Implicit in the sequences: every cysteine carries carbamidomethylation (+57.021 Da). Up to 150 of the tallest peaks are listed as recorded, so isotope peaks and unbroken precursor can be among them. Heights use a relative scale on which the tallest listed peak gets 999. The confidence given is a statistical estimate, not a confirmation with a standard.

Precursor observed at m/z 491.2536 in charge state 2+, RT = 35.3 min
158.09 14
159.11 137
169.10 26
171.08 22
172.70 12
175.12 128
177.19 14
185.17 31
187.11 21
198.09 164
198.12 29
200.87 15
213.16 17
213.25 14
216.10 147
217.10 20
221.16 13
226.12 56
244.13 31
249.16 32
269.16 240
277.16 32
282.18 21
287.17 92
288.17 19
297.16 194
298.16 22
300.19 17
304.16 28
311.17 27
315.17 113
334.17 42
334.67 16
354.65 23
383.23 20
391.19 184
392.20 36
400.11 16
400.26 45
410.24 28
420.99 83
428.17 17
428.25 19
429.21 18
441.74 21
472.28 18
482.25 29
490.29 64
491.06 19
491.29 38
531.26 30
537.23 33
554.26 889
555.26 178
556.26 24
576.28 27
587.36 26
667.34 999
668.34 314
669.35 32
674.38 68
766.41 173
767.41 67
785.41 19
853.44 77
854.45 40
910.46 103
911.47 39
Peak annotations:
175.12: y1 +R
304.16: y2 +E
391.19: y3 +S
554.26: y4 +Y
667.34: y5 +I
334.17: y5^2+
766.41: y6 +V
853.44: y7 +S
910.46: y8 +G
216.10: b3 +AGS
315.17: b4 +V
428.25: b5 +I
158.09: y1-NH3
537.23: y4-NH3
198.09: b3-H2O
297.16: b4-H2O
410.24: b5-H2O
287.17: a4
400.26: a5
482.25: precursor-H2O^2+
159.11: int SV-CO
169.10: int SV-H2O
185.17: int VI-CO
187.11: int SV
213.16: int VI
226.12: int GSV-H2O
244.13: int GSV
249.16: int IY-CO
277.16: int IY
282.18: int SVI-H2O
300.19: int SVI
217.10: b3 13C
288.17: a4 13C
298.16: b4-H2O 13C
334.67: y5^2+ 13C
392.20: y3 13C
555.26: y4 13C
556.26: y4 13C2
668.34: y5 13C
669.35: y5 13C2
767.41: y6 13C
854.45: y7 13C
911.47: y8 13C
Peptide candidates:
- AGSVIYSER, probability 99%
Modifications: none | Molecular formula: C42H68N12O15 | Calculated mass: 980.4927 Da | Matched intensity: 84% | Cleavages seen: 8 of 8 | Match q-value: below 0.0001 | Neutral mass: 980.493 Da | Order not shown by the fragments: none

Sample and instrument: The sample analysed here came from Aquifex aeolicus. Sample details: strain: VF5; material: cells; medium: SME mineral medium with H2/CO2 and thiosulfate; time: late exponential phase; extract: soluble fraction. Protein cleavage by trypsin. Peptides were fragmented with HCD and the spectra were recorded on Q Exactive.